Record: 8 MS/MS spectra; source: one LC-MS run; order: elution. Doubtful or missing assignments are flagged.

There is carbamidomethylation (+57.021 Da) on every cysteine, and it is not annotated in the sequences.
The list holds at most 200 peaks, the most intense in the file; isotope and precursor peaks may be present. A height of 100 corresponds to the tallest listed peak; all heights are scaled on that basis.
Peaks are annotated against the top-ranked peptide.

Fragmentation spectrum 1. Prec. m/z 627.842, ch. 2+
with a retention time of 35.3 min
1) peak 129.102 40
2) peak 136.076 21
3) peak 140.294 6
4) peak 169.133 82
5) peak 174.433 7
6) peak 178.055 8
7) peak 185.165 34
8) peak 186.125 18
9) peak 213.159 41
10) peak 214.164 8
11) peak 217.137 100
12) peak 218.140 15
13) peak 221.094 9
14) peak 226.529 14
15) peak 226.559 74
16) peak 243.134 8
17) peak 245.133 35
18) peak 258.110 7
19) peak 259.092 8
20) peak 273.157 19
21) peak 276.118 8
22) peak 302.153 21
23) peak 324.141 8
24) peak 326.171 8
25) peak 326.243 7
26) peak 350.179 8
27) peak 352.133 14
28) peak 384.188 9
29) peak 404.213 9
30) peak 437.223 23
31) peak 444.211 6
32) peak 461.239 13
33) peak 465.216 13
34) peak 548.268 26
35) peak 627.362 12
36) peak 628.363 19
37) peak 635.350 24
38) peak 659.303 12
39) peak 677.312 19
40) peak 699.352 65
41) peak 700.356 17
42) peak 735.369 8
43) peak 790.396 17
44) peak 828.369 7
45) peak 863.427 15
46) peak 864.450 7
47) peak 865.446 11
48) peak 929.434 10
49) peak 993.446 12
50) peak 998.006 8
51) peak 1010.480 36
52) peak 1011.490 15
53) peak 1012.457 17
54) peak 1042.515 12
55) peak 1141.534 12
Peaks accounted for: y6 699.352, b2 213.159, y1-H2O 129.102, a2 185.165, y6-CH4SO 635.350, y6 iso1 700.356, y8++ 465.216, y9 1042.515, y8 929.434, b2 iso1 214.164, y6++ 350.179, b3 326.243
Proposed peptide: VLLTEPPM(ox)NPK [90%]

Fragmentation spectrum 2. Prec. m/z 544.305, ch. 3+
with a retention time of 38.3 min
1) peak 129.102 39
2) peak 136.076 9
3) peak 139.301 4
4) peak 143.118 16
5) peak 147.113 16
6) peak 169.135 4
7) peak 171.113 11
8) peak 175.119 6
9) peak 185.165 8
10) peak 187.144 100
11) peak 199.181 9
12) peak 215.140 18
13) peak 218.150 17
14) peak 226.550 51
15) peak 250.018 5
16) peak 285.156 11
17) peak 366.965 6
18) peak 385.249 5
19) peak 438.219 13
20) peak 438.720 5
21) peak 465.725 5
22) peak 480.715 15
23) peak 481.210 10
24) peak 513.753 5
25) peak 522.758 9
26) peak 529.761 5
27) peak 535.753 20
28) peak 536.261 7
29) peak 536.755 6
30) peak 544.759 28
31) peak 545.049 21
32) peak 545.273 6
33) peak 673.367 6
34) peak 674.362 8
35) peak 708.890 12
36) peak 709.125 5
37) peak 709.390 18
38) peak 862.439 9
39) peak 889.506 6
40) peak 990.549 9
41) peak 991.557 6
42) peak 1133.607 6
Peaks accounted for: a2 187.144, y1-H2O 129.102, y14++ iso1 709.390, b2 215.140, y2 218.150, y1 147.113, y14++ 708.890, int. AVN 285.156, y9 990.549, y13++ 673.367, y9 iso1 991.557, b4 385.249
Proposed peptide: TLAVNAAKDSTELVAK [90%]

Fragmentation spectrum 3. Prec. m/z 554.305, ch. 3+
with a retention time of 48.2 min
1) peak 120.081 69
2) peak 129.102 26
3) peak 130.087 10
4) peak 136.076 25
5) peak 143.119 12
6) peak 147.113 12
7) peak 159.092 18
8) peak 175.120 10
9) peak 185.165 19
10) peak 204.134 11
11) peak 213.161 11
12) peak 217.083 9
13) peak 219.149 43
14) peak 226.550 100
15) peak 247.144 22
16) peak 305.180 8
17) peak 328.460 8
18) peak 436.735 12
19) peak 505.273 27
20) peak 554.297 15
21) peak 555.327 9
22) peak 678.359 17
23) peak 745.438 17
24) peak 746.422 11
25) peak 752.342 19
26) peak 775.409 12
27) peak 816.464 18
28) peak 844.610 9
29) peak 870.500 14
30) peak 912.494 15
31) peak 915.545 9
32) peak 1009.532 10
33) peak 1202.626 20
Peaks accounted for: imm(F) 120.081, a2 219.149, y1-H2O 129.102, b2 247.144, y12 1202.626, y8 816.464, y7 745.438, y1 147.113, y2 204.134, y1-NH3 130.087, y9 915.545
Proposed peptide: FVIVGDDVAVGRTQGK [90%]

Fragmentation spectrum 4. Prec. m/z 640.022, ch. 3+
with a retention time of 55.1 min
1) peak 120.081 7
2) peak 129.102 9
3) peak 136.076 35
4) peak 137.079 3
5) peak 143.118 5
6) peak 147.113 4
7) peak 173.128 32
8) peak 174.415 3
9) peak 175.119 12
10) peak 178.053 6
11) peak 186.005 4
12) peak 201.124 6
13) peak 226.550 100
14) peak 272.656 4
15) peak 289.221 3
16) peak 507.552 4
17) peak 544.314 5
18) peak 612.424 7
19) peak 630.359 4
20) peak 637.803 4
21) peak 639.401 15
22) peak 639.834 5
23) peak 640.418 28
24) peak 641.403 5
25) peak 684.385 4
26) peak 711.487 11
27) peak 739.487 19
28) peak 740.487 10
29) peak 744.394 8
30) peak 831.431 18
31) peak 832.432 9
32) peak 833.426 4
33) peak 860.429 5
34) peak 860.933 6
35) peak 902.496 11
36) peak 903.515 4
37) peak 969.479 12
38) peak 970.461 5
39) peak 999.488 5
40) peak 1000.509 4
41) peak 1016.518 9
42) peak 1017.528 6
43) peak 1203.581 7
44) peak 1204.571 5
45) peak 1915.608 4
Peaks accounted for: imm(Y) 136.076, b7 739.487, y7 831.431, y1 175.119, a7 711.487, b7 iso1 740.487, y9 1016.518, y7 iso1 832.432, y6 744.394, y9 iso1 1017.528, y9-NH3 999.488, b10++ 544.314, y5 630.359, imm(Y) iso1 137.079
Proposed peptide: TRLIGVVYNASNNELVR [90%]

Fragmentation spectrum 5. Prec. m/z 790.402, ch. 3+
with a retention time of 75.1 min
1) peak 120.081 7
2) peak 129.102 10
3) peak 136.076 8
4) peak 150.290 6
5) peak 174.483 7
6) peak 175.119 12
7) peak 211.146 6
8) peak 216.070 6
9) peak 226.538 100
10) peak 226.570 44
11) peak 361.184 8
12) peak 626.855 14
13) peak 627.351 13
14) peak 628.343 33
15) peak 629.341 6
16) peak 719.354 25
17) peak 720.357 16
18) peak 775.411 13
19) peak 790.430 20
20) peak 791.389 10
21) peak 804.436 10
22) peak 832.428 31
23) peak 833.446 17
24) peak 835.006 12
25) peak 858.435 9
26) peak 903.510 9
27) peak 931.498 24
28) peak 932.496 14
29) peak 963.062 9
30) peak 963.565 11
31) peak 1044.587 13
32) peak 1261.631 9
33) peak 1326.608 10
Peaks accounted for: y6 628.343, b7 832.428, b6 719.354, b8 931.498, b6 iso1 720.357, b8 iso1 932.496, b9 1044.587, y7 775.411, y1 175.119, a7 804.436, a8 903.510, y3 361.184, imm(Y) 136.076, imm(F) 120.081, y6 iso1 629.341
Proposed peptide: RDLYGNIVLSGGTTM(ox)FPGIADR [90%]

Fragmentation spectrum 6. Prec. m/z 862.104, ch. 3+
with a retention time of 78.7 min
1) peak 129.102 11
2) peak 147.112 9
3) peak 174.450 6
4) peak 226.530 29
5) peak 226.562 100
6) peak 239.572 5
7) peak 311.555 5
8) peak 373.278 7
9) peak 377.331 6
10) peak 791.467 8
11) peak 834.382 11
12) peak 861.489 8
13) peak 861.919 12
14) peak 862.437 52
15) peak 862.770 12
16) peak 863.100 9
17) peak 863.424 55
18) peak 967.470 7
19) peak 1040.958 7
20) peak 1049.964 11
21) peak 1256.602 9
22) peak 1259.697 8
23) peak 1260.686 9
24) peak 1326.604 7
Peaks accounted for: b7 834.382, y1-H2O 129.102, b18++ 1049.964, y1 147.112, y11 1259.697, y7 791.467, b18-H2O++ 1040.958, y3 373.278
Proposed peptide: VNYRGEDKEFSPEEISSMILLK [90%]

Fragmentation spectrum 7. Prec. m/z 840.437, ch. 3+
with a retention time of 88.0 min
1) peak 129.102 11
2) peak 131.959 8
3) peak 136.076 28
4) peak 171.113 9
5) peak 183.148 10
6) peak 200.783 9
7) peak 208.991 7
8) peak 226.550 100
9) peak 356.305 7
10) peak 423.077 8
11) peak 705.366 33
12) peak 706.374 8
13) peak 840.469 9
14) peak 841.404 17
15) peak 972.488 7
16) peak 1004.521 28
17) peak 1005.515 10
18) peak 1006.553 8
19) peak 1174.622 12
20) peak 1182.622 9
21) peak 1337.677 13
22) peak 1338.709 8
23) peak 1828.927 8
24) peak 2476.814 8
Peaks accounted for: y6 705.366, y9 1004.521, imm(Y) 136.076, y12 1337.677, y11 1174.622, b10 1182.622, y6 iso1 706.374, b8 972.488
Proposed peptide: YGKSPYIYPLYGLGELPQSFAR [60%]

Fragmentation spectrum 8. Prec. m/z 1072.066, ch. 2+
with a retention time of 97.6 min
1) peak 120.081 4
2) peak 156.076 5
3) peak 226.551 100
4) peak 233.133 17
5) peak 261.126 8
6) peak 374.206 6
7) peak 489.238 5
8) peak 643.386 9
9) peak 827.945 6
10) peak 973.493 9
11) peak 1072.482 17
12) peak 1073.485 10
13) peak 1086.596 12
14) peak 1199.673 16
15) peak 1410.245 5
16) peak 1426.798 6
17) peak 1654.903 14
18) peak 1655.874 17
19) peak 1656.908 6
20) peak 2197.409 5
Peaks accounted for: a2 233.133, y11 1199.673, y16 1654.903, y10 1086.596, y9 973.493, y6 643.386, b2 261.126, y16++ 827.945, y14 1426.798, b3 374.206, b4 489.238
Proposed peptide: M(ox)ILDPMGGILLTNDGNAILR [90%]

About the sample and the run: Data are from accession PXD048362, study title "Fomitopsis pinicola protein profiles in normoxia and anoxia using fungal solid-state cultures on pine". Taxonomy: Fomitopsis pinicola. Proteins were digested with trypsin. The peptides were measured on Orbitrap Exploris 480.